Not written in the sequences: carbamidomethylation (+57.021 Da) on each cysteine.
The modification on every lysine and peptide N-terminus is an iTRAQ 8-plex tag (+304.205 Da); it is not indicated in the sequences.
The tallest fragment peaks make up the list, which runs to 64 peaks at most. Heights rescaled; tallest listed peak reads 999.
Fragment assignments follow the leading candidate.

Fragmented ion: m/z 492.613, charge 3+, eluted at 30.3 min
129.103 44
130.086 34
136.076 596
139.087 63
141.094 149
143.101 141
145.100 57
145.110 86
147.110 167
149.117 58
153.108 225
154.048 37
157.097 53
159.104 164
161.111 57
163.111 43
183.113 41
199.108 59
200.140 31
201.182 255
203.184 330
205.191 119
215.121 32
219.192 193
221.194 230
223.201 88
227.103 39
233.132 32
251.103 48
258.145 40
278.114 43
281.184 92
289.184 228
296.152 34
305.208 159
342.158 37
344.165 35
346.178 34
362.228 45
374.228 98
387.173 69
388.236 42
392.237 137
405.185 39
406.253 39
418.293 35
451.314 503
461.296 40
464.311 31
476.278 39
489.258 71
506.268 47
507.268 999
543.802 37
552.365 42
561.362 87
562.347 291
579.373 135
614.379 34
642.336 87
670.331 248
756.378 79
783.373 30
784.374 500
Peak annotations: 451.314 = y1, 579.373 = y2, 507.268 = b2, 670.331 = b3, 784.374 = b4, 561.362 = y2-H2O, 562.347 = y2-NH3, 489.258 = b2-H2O, 642.336 = a3, 756.378 = a4, 278.114 = internal YN, 136.076 = imm Y, 305.208 = whole tag
Hits:
1. SDYNIQK (possible)
2. SDYNLQK (possible)
Leucine and isoleucine cannot be told apart here.
Precursor neutral mass: 1474.817 Da

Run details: Sampled organism(s): Sus scrofa domesticus. The sample: run type: fraction series; strain: Duroc x Landrace x Large White crossbred; material: longissimus dorsi skeletal muscle; multiplexed diets: control (1.31% lysine), lysine deficiency (0.83% lysine), lysine rescue, pooled reference; fraction: 10. Proteolysis: trypsin. The peptide ions were fragmented by HCD; the mass spectrometer was Orbitrap Fusion.